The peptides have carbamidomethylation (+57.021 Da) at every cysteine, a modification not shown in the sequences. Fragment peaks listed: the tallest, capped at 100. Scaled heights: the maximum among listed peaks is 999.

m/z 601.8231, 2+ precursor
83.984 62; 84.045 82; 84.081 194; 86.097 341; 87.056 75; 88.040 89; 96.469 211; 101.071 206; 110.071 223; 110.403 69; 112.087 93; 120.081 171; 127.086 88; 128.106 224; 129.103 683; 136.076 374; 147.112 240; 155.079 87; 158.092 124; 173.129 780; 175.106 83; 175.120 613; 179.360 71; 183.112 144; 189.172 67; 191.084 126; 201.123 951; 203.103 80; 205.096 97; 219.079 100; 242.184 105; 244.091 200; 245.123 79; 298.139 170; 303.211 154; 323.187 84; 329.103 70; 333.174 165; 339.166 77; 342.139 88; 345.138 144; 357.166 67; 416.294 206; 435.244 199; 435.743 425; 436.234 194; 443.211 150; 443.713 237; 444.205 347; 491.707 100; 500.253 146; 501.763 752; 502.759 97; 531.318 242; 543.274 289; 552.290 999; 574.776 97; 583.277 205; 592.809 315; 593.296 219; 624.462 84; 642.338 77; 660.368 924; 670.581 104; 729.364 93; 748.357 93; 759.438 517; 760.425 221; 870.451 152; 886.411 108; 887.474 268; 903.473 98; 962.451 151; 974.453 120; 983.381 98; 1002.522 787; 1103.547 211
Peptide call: VTDQVEDIKR
Posterior probability: 99%
PTMs: none; Chemical formula: C50H87N15O19; Calculated monoisotopic mass: 1201.6303 Da; Precursor mass error: +1.1 ppm; Intensity explained: 60%; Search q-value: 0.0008; Protein match: Uncharacterized protein (WBGene00304949, A0A8R1V3K2); Protein positions: 345-354; Organism: Pristionchus pacificus; Neutral mass: 1201.632 Da; Order not fixed by the main ion series: D3-Q4
Peaks accounted for:
| m/z | ion |
|---|---|
| 552.290 | y9++ |
| 201.123 | b2+ |
| 660.368 | y5+ |
| 1002.522 | y8+ |
| 173.129 | a2+ |
| 501.763 | y8++ |
| 175.120 | y1+ |
| 759.438 | y6+ |
| 435.743 | y7-NH3++ |
| 444.205 | b4+ |
| 86.097 | immonium L/I |
| 592.809 | prec-H2O++ |
| 543.274 | b5+ |
| 531.318 | y4+ |
| 416.294 | y3+ |
| 101.071 | immonium Q |
| 244.091 | internal DQ |
| 435.244 | y7-H2O++ |
| 84.081 | immonium K-NH3 |
| 298.139 | b3-H2O+ |
| 303.211 | y2+ |
| 870.451 | y7-NH3+ |
| 183.112 | b2-H2O+ |
| 345.138 | internal TDQ |
| 158.092 | y1-NH3+ |
| 242.184 | internal IK |
| 112.087 | immonium R-NH3 |
| 88.040 | immonium D |
| 84.045 | immonium E-H2O |

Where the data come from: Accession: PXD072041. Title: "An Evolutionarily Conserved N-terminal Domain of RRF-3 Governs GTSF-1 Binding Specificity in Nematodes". Species listed for the study: Caenorhabditis briggsae and Pristionchus pacificus. The study tests whether the nematode GTSF-1 binds the RNA-dependent RNA polymerase RRF-3, rather than PIWI, across nematode species, and maps the binding domain. Immunoprecipitation with mass spectrometry of GTSF-1 from gravid adult lysates of C. briggsae and P. pacificus was compared with rabbit IgG control pull-downs or gtsf-1 deletion animals, with 4 biological replicates. Gravid adult lysate immunoprecipitation; short SDS-PAGE run, in-gel trypsin digestion, StageTip desalting; nano-LC C18 94 min gradient on Q Exactive Plus, top 10 data-dependent acquisition, label-free quantification with MaxQuant. Sample conditions: material: whole animals (gravid adults); genotype: wild type; treatment: IgG control (rabbit IgG); time: adult; extract: immunoprecipitation. For digestion, trypsin was used. The measurements used Q Exactive Plus as the mass spectrometer and HCD for fragmentation.